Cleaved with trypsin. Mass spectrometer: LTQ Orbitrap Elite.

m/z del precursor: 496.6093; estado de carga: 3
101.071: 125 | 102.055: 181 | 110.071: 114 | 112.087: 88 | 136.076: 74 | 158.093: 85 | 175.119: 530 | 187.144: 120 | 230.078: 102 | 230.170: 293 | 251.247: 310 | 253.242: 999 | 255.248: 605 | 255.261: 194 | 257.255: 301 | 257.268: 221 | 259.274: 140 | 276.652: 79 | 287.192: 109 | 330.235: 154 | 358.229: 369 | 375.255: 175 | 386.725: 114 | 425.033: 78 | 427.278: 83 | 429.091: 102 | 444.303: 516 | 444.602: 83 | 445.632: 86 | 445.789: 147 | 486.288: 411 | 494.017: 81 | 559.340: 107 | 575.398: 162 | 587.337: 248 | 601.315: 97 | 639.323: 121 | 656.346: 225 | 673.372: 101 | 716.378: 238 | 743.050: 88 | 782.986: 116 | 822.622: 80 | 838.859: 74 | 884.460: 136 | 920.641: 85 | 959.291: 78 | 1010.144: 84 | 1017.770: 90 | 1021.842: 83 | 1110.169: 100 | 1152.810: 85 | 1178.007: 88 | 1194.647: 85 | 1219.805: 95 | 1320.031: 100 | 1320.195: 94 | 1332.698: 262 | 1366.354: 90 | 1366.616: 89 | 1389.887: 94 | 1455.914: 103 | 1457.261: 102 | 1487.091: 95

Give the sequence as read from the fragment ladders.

The precursor appears at m/z 496.6093 with charge 3+; its neutral mass is 1486.806 Da.

y series read C-terminus first; origin at water plus a proton (19.018):
y1 175.119: +156.101 = R
y3 444.303: +269.184 = a gap that fits L/I + R (order open)
y5 673.372: +229.069 = a gap that fits D + N (order open)
From the final y ion to the full peptide (MH+): 814.44 = a gap, left open

Stepping through the b ions from the N-terminus, beginning from a proton (1.007):
b1 287.192: +286.185 = G with the terminal +229.16
b2 358.229: +71.037 = A
b3 486.288: +128.059 = Q
b4 587.337: +101.049 = T
b5 716.378: +129.041 = E

Joining the ladders at b 716.378 and y 673.372: 99.07 = V

From these steps alone: (+229.16)-GAQTEV{229.069}{269.184}R.

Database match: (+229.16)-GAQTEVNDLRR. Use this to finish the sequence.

- ND: calculated 229.070, observed 229.069
- LR: calculated 269.185, observed 269.184
Peptide mass: 1486.805 Da (calculated).

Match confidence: almost certain, 99%
Fragment assignments:
  101.071 Q immonium
  102.055 E immonium
  112.087 R-NH3 immonium
  158.093 y(1)-NH3
  175.119 y(1)
  230.170 intact tag
  287.192 b(1)
  330.235 a(2)
  358.229 b(2)
  386.725 y(6)++
  427.278 y(3)-NH3
  444.303 y(3)
  486.288 b(3)
  559.340 a(4)
  587.337 b(4)
  601.315 y(10)++
  656.346 y(5)-NH3
  673.372 y(5)
  716.378 b(5)
  884.460 y(7)-NH3